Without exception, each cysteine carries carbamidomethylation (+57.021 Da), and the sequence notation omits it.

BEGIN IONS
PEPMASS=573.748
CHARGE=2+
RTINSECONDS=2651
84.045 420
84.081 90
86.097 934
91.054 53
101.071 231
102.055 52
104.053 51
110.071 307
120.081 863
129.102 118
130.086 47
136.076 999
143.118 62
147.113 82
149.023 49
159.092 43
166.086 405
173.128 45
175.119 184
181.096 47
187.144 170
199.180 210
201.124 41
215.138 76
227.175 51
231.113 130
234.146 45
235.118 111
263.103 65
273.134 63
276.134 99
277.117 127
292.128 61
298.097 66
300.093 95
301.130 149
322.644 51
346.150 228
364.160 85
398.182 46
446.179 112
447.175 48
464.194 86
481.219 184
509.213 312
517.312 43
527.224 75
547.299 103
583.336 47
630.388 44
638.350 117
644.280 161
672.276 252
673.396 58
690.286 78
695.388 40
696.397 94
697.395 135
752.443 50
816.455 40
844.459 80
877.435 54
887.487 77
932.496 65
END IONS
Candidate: EPHYYYQF 95%
Modified residues: none | Monoisotopic mass: 1145.4818 Da | Matched intensity: 54% | Bonds covered: 4 of 7 | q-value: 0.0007 | Order not shown by the fragments: E1-H3, Y6-Q7
Marked peaks: {"y(1)": 166.09, "b(3)": 364.16, "b(4)": 527.22, "b(5)": 690.29, "y(2)-18": 276.13, "y(2)-17": 277.12, "b(3)-18": 346.15, "b(4)-18": 509.21, "b(5)-18": 672.28, "a(1)": 102.06, "PH internal": 235.12, "HY-28 internal": 273.13, "YQ internal": 292.13, "HY internal": 301.13, "PHY internal": 398.18, "HYY internal": 464.19, "immonium E-18": 84.05, "immonium Q": 101.07, "immonium H": 110.07, "immonium F": 120.08, "immonium Y": 136.08}

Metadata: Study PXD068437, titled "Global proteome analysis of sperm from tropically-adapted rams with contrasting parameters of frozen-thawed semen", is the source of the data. Sample source (organism): Ovis aries. Sample details: strain: hair sheep. Peptides were produced with trypsin as the protease. Spectrometer: Q Exactive Plus.